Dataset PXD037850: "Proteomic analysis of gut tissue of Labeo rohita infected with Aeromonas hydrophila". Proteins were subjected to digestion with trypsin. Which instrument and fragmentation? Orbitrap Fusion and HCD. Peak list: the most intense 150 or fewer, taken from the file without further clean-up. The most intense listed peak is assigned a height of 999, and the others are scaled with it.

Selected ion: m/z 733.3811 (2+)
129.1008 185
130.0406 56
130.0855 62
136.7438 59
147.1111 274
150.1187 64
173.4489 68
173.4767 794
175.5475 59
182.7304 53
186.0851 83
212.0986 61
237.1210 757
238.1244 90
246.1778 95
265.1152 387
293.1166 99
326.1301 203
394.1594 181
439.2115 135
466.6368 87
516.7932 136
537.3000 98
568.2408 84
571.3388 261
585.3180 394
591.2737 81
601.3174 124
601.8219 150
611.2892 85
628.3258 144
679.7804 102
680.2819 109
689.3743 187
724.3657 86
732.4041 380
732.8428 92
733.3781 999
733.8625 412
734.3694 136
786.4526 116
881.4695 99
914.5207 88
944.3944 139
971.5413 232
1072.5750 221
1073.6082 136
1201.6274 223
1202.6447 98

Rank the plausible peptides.
TYETGQSKPDLVK
Chance of being right: 0.99

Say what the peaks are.
129.1008 → y1-H2O
130.0855 → y1-NH3
147.1111 → y1
186.0851 → int(GQ)
237.1210 → a2
238.1244 → a2 M+1
246.1778 → y2
265.1152 → b2
394.1594 → b3
571.3388 → y5
601.3174 → y11 2+
601.8219 → y11 2+ M+1
680.2819 → b6
724.3657 → p-H2O 2+
914.5207 → y8
971.5413 → y9
1201.6274 → y11

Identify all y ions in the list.
y1, y2, y5, y8, y9 and y11.

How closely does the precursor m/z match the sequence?
Calculated m/z: 733.3803; error: +1.1 ppm.

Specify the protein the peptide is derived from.
Transferrin variant C (ROHU_005449, A0A498N853), residues 532 to 544.

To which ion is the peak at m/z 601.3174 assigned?
The ion observed at m/z 601.3174 is y11 2+. It represents the last 11 residues (ETGQSKPDLVK), charge 2+.